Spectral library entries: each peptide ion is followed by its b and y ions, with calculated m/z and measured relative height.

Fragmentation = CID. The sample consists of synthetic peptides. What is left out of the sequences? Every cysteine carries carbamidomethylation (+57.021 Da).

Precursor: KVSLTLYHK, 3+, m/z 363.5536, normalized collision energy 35
147.113 <67> y1
224.121 <200> y3++
280.663 <333> y4++
284.172 <133> y2
331.187 <200> y5++
428.287 <267> b4
431.245 <333> y7++
447.235 <1000> y3
471.774 <267> b8++
480.779 <1000> y8++
529.334 <333> b5
560.319 <533> y4

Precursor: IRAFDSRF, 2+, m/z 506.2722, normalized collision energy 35
166.086 <147> y1
262.627 <88> y4++
270.192 <177> b2
322.187 <29> y2
341.230 <588> b3
409.219 <941> y3
423.733 <294> b7++
449.730 <88> y7++
488.298 <1000> b4
524.246 <59> y4
603.325 <971> b5
690.357 <88> b6
742.352 <88> y6
846.458 <59> b7

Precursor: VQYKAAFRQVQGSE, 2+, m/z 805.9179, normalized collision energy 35
228.134 <10> b2
292.114 <110> y3
391.198 <110> b3
402.204 <120> y7++
404.721 <10> b7++
420.173 <130> y4
482.772 <20> b8++
511.257 <20> y9++
519.241 <80> y5
546.775 <100> y10++
590.330 <170> b5
596.335 <70> b10++
610.823 <200> y11++
647.299 <50> y6
660.365 <520> b11++
661.367 <170> b6
688.875 <160> b12++
692.354 <310> y12++
732.391 <500> b13++
756.384 <110> y13++
950.469 <330> y8
964.536 <190> b8
1021.506 <480> y9
1092.543 <1000> y10
1191.663 <430> b10
1220.638 <160> y11
1319.722 <20> b11
1383.702 <180> y12

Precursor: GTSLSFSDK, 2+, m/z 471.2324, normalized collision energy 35
159.076 <174> b2
349.172 <130> y3
359.193 <174> b4
392.198 <217> y7++
446.225 <130> b5
496.240 <261> y4
583.272 <739> y5
593.293 <43> b6
696.356 <217> y6
783.388 <1000> y7

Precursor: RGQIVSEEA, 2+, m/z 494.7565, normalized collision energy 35
219.098 <70> y2
277.674 <20> b5++
342.188 <20> b3
348.140 <30> y3
385.711 <60> b7++
435.172 <250> y4
450.233 <1000> b8++
455.272 <140> b4
534.241 <80> y5
554.341 <620> b5
641.373 <120> b6
647.325 <30> y6
770.416 <290> b7
775.383 <160> y7
899.458 <80> b8

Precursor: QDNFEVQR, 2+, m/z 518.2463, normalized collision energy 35
175.119 <160> y1
244.093 <90> b2
303.178 <790> y2
339.682 <20> y5++
358.136 <50> b3
396.704 <70> y6++
402.246 <790> y3
454.217 <10> y7++
505.204 <70> b4
531.289 <1000> y4
634.247 <50> b5
678.357 <230> y5
733.315 <50> b6
792.400 <280> y6
861.374 <50> b7
907.427 <40> y7

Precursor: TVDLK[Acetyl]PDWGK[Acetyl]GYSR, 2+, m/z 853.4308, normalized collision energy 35
316.150 <20> b3
429.234 <30> b4
482.236 <80> y4
599.340 <180> b5
639.317 <70> y10++
652.341 <10> y5
696.393 <30> b6
709.363 <60> y6
753.373 <70> y12++
811.420 <10> b7
895.442 <40> y7
997.499 <20> b8
1010.469 <10> y8
1107.522 <1000> y9
1224.626 <30> b10
1277.627 <90> y10
1444.711 <10> b12

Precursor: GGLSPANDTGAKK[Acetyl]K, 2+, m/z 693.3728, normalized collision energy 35
228.134 <20> b3
315.166 <70> b4
317.218 <100> y2
412.219 <10> b5
445.313 <50> y3
452.248 <10> y8++
483.256 <30> b6
487.767 <30> y9++
516.350 <30> y4
536.293 <1000> y10++
573.372 <70> y5
579.809 <460> y11++
597.299 <20> b7
620.320 <30> b13++
636.351 <60> y12++
664.862 <20> y13++
674.420 <370> y6
712.326 <80> b8
789.446 <100> y7
813.374 <20> b9
903.489 <110> y8
941.432 <30> b11
974.527 <60> y9
1069.527 <50> b12
1071.579 <600> y10
1158.611 <50> y11
1239.633 <50> b13

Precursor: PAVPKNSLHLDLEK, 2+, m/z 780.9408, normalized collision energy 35
268.166 <90> b3
276.155 <20> y2
389.239 <90> y3
493.313 <10> b5
504.266 <70> y4
529.311 <10> b10++
534.788 <20> y9++
586.825 <60> b11++
598.835 <50> y10++
607.356 <50> b6
617.350 <80> y5
643.367 <50> b12++
647.362 <1000> y11++
694.388 <30> b7
696.896 <250> y12++
707.888 <250> b13++
732.414 <50> y13++
754.409 <120> y6
807.472 <50> b8
867.493 <40> y7
944.531 <60> b9
954.525 <80> y8
1057.615 <70> b10
1068.568 <170> y9
1172.642 <120> b11
1196.663 <30> y10
1285.726 <40> b12
1293.716 <640> y11
1414.769 <10> b13

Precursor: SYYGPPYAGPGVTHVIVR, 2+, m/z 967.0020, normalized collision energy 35
387.271 <90> y3
486.340 <110> y4
489.298 <20> y9++
517.809 <10> y10++
553.327 <10> y11++
623.399 <90> y5
634.859 <20> y12++
665.293 <10> b6
683.385 <80> y13++
724.446 <240> y6
731.912 <700> y14++
760.423 <580> y15++
823.515 <30> y7
828.356 <60> b7
841.954 <490> y16++
880.536 <30> y8
899.393 <170> b8
923.486 <40> y17++
956.415 <30> b9
977.589 <330> y9
1034.611 <1000> y10
1105.648 <350> y11
1209.557 <60> b12
1268.711 <70> y12
1310.605 <20> b13
1365.764 <200> y13
1447.664 <30> b14
1462.817 <80> y14
1519.838 <60> y15
1546.733 <70> b15
1659.817 <40> b16
1758.885 <70> b17

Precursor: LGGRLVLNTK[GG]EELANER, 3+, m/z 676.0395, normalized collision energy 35
245.124 <20> y4++
249.163 <20> b5++
298.698 <20> b6++
301.666 <20> y5++
304.162 <60> y2
355.240 <20> b7++
384.235 <50> b4
412.261 <30> b8++
418.204 <270> y3
462.785 <30> b9++
489.242 <610> y4
497.319 <70> b5
551.778 <150> y8++
583.854 <260> b10++
596.388 <540> b6
602.326 <900> y5
648.375 <290> b11++
659.323 <230> y10++
709.472 <490> b7
712.896 <150> b12++
715.865 <180> y11++
731.368 <630> y6
765.400 <50> y12++
769.438 <230> b13++
804.957 <210> b14++
821.942 <40> y13++
823.515 <430> b8
860.411 <1000> y7
861.979 <310> b15++
899.992 <30> y14++
924.562 <220> b9
926.500 <150> b16++
928.503 <50> y15++
957.014 <90> y16++
1102.549 <90> y8
1166.700 <20> b10
1203.596 <40> y9

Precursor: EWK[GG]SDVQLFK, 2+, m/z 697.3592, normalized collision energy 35
294.181 <170> y2
316.129 <40> b2
407.265 <190> y3
535.324 <240> y4
539.798 <1000> y8++
550.772 <20> b8++
558.267 <330> b3
624.306 <40> b9++
632.838 <170> y9++
634.392 <180> y5
645.299 <50> b4
749.419 <210> y6
760.326 <50> b5
836.451 <1000> y7
859.394 <40> b6
987.453 <30> b7
1078.589 <200> y8
1100.537 <50> b8
1247.605 <80> b9